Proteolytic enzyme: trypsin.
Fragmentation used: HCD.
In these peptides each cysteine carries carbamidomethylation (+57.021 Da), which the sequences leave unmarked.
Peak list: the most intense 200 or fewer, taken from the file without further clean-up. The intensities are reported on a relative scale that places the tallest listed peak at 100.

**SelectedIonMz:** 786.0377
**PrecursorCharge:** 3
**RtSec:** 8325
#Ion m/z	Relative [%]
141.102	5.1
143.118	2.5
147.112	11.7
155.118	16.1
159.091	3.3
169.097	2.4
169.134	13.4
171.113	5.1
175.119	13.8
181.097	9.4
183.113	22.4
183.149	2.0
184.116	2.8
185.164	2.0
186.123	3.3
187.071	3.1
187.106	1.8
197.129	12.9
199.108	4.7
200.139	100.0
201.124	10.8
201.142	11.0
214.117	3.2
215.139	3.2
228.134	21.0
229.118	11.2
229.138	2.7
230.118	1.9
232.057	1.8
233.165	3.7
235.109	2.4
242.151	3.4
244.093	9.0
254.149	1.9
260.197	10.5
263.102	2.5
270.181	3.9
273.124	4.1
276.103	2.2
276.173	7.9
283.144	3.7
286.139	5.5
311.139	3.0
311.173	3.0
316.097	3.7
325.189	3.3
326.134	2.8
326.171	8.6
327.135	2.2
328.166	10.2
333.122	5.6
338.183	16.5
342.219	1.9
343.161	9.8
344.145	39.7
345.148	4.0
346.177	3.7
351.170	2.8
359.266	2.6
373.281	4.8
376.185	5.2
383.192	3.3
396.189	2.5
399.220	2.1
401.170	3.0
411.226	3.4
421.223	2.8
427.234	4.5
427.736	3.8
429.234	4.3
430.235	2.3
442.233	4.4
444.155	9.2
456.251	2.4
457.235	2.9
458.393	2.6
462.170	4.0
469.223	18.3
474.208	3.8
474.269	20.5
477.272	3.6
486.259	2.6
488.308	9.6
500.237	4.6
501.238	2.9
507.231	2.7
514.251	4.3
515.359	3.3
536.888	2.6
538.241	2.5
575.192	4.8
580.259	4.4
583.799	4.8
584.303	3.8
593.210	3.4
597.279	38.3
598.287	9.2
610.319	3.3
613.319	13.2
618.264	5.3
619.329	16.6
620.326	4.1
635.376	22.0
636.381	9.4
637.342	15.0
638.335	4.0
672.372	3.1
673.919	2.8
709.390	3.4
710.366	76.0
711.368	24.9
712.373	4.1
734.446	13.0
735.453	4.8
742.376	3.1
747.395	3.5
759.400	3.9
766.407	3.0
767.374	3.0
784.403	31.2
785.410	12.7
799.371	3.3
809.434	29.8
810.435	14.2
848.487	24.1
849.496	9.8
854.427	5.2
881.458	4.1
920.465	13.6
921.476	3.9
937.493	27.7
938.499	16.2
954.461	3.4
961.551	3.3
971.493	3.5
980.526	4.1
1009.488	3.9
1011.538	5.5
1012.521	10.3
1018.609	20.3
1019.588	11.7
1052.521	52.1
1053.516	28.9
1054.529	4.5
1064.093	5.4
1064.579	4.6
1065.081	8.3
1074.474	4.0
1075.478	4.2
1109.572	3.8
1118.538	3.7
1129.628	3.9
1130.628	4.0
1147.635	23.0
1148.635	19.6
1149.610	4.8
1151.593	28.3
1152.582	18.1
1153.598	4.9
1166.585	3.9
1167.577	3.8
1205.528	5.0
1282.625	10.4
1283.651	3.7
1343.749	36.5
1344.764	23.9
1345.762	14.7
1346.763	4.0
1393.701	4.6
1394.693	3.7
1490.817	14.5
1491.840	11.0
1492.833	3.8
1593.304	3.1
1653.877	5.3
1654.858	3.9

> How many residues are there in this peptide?
The peptide is 20 residues long.

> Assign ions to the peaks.
175.12 = y1 +R | 338.18 = y2 +Y | 469.22 = y3 +M | 597.28 = y4 +Q | 710.37 = y5 +I | 809.43 = y6 +V | 937.49 = y7 +Q | 1052.52 = y8 +D | 1151.59 = y9 +V | 1282.63 = y10 +M | 229.12 = b2 +LD | 344.15 = b3 +D | 514.25 = b5 +IG | 613.32 = b6 +V | 1074.47 = b10 | 1205.53 = b11 +M | 580.26 = y4-NH3 | 920.47 = y7-NH3 | 326.13 = b3-H2O | 201.12 = a2 | 486.26 = a5 | 270.18 = internal-IGV | 286.14 = internal-DIG | 333.12 = internal-GM(ox)Q | 343.16 = internal-VDQ | 345.15 = b3 13C | 598.29 = y4 13C | 711.37 = y5 13C | 712.37 = y5 13C2 | 810.44 = y6 13C | 921.48 = y7-NH3 13C | 938.50 = y7 13C | 1053.52 = y8 13C | 1054.53 = y8 13C2 | 1075.48 = b10 13C

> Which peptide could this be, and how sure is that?
LDDIGVEGM(ox)QMVDQVIQMYR
Match probability: 98%
Apparently also in the isolation window: NLPTFKYFPVEGLNVFDLLK (3+, m/z 785.43): 147.11 = y1 | 228.13 = b2 | 260.20 = y2 | 325.19 = b3 | 373.28 = y3 | 488.31 = y4 | 635.38 = y5 | 734.45 = y6 | 848.49 = y7 | 1147.64 = y10 | 1343.75 = y12 | 1490.82 = y13